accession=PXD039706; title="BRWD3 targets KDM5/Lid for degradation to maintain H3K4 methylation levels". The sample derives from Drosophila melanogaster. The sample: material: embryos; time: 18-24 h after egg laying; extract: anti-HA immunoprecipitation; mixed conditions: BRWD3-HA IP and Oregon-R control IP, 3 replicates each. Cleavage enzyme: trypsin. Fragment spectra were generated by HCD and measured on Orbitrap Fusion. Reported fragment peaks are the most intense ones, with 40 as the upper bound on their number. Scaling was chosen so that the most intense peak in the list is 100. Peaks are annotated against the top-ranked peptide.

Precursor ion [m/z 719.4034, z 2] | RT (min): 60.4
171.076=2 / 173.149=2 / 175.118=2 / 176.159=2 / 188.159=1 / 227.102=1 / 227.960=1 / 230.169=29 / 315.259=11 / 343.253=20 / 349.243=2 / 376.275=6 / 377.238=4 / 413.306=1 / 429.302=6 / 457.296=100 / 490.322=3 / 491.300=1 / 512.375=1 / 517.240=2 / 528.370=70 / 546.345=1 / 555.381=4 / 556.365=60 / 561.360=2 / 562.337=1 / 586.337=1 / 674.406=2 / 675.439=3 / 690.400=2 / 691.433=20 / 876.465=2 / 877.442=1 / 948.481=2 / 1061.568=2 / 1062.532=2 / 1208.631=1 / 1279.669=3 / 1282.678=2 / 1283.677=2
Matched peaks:
y1 +K[+229.1629]	376.28
y2 +D	491.30
y3 +A	562.34
y5 +EE[+57.0215]	877.44
y6 +A	948.48
y7 +L	1061.57
b1 +[+229.1629]-F	377.24
b2 +L	490.32
b3 +A	561.36
b4 +E	690.40
b5 +E[+57.0215]	876.47
b7 +AD	1062.53
a1	349.24
intact tag	230.17
Candidates, best first:
1. [+229.1629]-FLAEE[+57.0215]ADK[+229.1629] - 40%